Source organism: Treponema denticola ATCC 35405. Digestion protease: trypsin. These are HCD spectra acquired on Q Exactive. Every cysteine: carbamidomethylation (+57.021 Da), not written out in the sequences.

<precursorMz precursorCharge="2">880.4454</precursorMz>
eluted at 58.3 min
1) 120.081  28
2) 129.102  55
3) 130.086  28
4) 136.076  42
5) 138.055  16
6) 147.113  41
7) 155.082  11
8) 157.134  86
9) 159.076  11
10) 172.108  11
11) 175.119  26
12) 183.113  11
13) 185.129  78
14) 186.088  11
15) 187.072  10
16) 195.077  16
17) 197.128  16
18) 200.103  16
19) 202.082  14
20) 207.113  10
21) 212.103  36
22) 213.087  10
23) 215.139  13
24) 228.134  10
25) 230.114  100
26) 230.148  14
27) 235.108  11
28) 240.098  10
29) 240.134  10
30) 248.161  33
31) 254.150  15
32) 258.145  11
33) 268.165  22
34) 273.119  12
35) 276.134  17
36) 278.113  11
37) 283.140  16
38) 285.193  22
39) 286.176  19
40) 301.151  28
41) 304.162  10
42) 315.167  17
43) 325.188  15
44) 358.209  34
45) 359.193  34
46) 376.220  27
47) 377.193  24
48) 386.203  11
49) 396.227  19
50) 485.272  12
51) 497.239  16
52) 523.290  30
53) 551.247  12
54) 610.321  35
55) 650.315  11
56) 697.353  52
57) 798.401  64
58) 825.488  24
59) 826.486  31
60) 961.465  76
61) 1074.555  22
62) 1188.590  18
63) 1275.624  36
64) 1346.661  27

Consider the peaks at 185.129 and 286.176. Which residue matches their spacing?
A residue mass of 101.048, that of threonine (T), matches the observed gap of 101.047.

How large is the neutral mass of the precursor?
Applying (m/z − 1.00728) × 2 yields 1758.876 Da.

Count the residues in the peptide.
16 residues in total.

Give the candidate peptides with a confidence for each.
ALTQASNLYTSSFQTK
Confidence in the match: 0.99

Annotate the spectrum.
| m/z | ion |
|---|---|
| 120.081 | immonium F |
| 129.102 | y1-H2O |
| 130.086 | y1-NH3 |
| 136.076 | immonium Y |
| 147.113 | y1 |
| 157.134 | a2 |
| 159.076 | AS internal |
| 172.108 | QA-CO internal |
| 185.129 | b2 |
| 197.128 | LT-H2O internal |
| 200.103 | QA internal |
| 202.082 | SN internal |
| 207.113 | SF-CO internal |
| 212.103 | TQ-H2O internal |
| 215.139 | LT internal |
| 228.134 | NL internal |
| 230.114 | TQ internal |
| 230.148 | y2-H2O |
| 235.108 | SF internal |
| 248.161 | y2 |
| 268.165 | b3-H2O |
| 273.119 | ASN internal |
| 276.134 | FQ internal |
| 283.140 | TQA-H2O internal |
| 286.176 | b3 |
| 301.151 | TQA internal |
| 315.167 | SNL internal |
| 358.209 | y3-H2O |
| 359.193 | y3-NH3 |
| 376.220 | y3 |
| 386.203 | ASNL internal |
| 396.227 | b4-H2O |
| 485.272 | b5 |
| 523.290 | y4 |
| 610.321 | y5 |
| 697.353 | y6 |
| 798.401 | y7 |
| 961.465 | y8 |
| 1074.555 | y9 |
| 1188.590 | y10 |
| 1275.624 | y11 |
| 1346.661 | y12 |

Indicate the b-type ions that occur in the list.
b2, b3 and b5.